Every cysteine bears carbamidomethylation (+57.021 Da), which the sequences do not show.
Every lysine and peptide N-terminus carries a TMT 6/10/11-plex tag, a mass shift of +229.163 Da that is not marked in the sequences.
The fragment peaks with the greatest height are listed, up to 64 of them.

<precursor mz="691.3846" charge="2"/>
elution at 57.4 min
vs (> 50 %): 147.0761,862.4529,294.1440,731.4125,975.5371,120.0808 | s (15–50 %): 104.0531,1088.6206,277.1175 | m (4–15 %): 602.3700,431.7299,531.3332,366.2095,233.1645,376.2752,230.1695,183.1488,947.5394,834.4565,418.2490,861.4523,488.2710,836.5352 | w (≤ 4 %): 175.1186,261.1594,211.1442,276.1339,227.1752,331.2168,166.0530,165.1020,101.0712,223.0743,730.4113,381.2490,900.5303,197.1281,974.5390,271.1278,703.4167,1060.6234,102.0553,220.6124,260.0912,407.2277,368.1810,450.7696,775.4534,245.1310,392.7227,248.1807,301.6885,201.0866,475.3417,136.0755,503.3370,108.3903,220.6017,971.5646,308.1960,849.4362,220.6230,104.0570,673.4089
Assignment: TSLAEMLLFQ
Confidence: 99%
Modifications: only the fixed ones
Formula: C60[13C]4H105N12[15N]O18S
Share of listed intensity explained: 85%
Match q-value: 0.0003
From protein: Elongation factor G (fusA, A0A6P1ZPD8)
Protein's organism: Oceanidesulfovibrio marinus
Peak labels: 101.0712 [Imm-Q], 102.0553 [Imm-E], 104.0531 [Imm-M], 120.0808 [Imm-F], 147.0761 [y1], 201.0866 [AE internal], 227.1752 [LL internal], 230.1695 [tag ion], 233.1645 [LF-CO internal], 245.1310 [ML internal], 261.1594 [LF internal], 276.1339 [y2-H2O], 277.1175 [y2-NH3], 294.1440 [y2], 331.2168 [b1], 407.2277 [y3], 418.2490 [b2], 503.3370 [a3], 531.3332 [b3], 602.3700 [b4], 703.4167 [a5], 731.4125 [b5], 834.4565 [a6], 862.4529 [b6], 947.5394 [a7], 975.5371 [b7], 1060.6234 [a8], 1088.6206 [b8]

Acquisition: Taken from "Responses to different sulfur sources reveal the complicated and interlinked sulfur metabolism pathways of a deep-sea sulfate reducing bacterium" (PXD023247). In terms of species, the sample is from Oceanidesulfovibrio marinus. Conditions of this sample: run type: fraction series; strain: CS1; material: cells. Cleaved with trypsin. The spectra come from Q Exactive Plus, and fragmentation was by HCD.